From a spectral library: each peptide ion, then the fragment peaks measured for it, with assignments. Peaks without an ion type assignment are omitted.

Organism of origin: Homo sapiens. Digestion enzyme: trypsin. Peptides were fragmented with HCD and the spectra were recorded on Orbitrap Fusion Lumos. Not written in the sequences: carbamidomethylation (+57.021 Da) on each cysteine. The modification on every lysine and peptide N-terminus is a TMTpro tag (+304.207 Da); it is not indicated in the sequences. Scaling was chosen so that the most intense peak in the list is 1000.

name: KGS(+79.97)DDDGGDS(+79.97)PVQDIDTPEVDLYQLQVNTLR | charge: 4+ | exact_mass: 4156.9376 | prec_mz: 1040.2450
Ion m/z, relative abundance, label
1134.623, 1000, y(9)
971.561, 876, y(8)
843.502, 807, y(7)
1687.896, 762, y(14)
730.419, 718, y(6)
1362.734, 698, y(11)
802.857, 659, b(10)-H3PO4²⁺
441.197, 564, int. PEVD
227.102, 468, int. PE
900.918, 430, b(12)-H3PO4²⁺
1022.460, 421, b(14)-H3PO4²⁺
602.361, 390, y(5)
949.905, 377, b(12)²⁺
503.293, 369, y(4)
1247.707, 364, y(10)
1136.513, 264, b(16)-H3PO4²⁺
964.948, 247, b(13)-H3PO4²⁺
1071.448, 246, b(14)²⁺
175.119, 226, y(1)
1461.801, 224, y(12)
653.811, 218, b(6)²⁺
1127.992, 207, b(15)²⁺
768.348, 207, b(9)²⁺
1079.003, 206, b(15)-H3PO4²⁺
1185.502, 202, b(16)²⁺
199.107, 195, int. TP
1227.022, 191, b(17)-H2O²⁺
326.171, 165, int. PEV
851.384, 164, b(11)-H3PO4²⁺
136.075, 161, imm Y
1013.935, 150, b(13)²⁺
288.202, 142, y(2)
737.516, 137, b(1)
1187.037, 137, b(17)-H3PO4²⁺
1903.966, 136, y(16)
244.092, 136, int. QD
719.357, 127, b(9)-H3PO4²⁺
217.081, 125, int. DT
1306.619, 124, b(6)
Reliability: near certain

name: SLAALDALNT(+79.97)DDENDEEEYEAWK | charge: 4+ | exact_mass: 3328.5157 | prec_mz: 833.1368
Ion m/z, relative abundance, label
451.320, 1000, y(1)
637.399, 956, y(2)
647.404, 673, b(4)
946.551, 608, b(7)
708.435, 527, y(3)
875.514, 477, b(6)
136.075, 433, imm Y
1059.635, 417, b(8)
576.367, 372, b(3)
760.487, 262, b(5)
159.091, 253, imm W
837.477, 242, y(4)
1173.677, 193, b(9)
293.113, 165, int. EY
1000.540, 135, y(5)
505.330, 122, b(2)
300.155, 121, int. ALD
310.690, 108, y(2)-NH3²⁺
259.092, 98, int. EE
265.118, 95, int. EY-CO
229.118, 79, int. LD
241.081, 58, int. EE-H2O
319.203, 57, y(2)²⁺
392.246, 52, b(1)
1129.582, 52, y(6)
819.467, 51, y(4)-H2O
245.076, 51, int. DE
364.150, 42, int. YEA
359.119, 38, int. DEN
275.102, 34, int. EY-H2O
1041.625, 33, b(8)-H2O
1469.720, 33, b(11)
1031.640, 32, a(8)
305.214, 32, whole tag
374.119, 31, int. DEE
1258.624, 30, y(7)
1256.714, 30, b(10)-H3PO4
Reliability: near certain

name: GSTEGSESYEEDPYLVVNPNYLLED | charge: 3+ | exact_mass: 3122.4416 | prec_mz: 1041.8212
Ion m/z, relative abundance, label
1575.656, 1000, b(12)
136.075, 889, imm Y
245.076, 871, y(2)-H2O
1039.484, 844, b(8)
952.452, 805, b(7)
1021.473, 681, b(8)-H2O
375.166, 651, int. PNY
212.102, 611, int. NP
679.357, 540, b(4)
233.128, 525, int. PY-CO
1202.546, 427, b(9)
261.123, 427, int. PY
736.378, 391, b(5)
374.207, 365, int. PYL
823.410, 363, b(6)
243.133, 360, int. LE
1461.633, 296, b(11) 13C
1331.588, 293, b(10)
488.249, 290, int. PNYL
1460.630, 271, b(11)
473.275, 222, int. PYLV
550.315, 211, b(3)
215.138, 205, int. LE-CO
489.208, 204, int. NPNY
293.113, 200, int. YE
863.412, 191, y(7)
356.108, 189, int. EED-H2O
1184.538, 173, b(9)-H2O
376.150, 172, int. DPY
223.107, 168, int. SY-CO
263.087, 151, y(2)
934.441, 146, b(7)-H2O
601.333, 135, int. PNYLL
805.400, 133, b(6)-H2O
374.118, 132, int. EED
1557.647, 131, b(12)-H2O
449.268, 126, b(2)
251.102, 113, int. SY
730.375, 111, int. PNYLLE
686.385, 110, int. PYLVVN
572.342, 106, int. PYLVV
537.181, 104, int. YEED
227.175, 103, int. LL
1174.550, 98, a(9)
213.086, 97, int. DP
1011.489, 93, a(8)
Reliability: near certain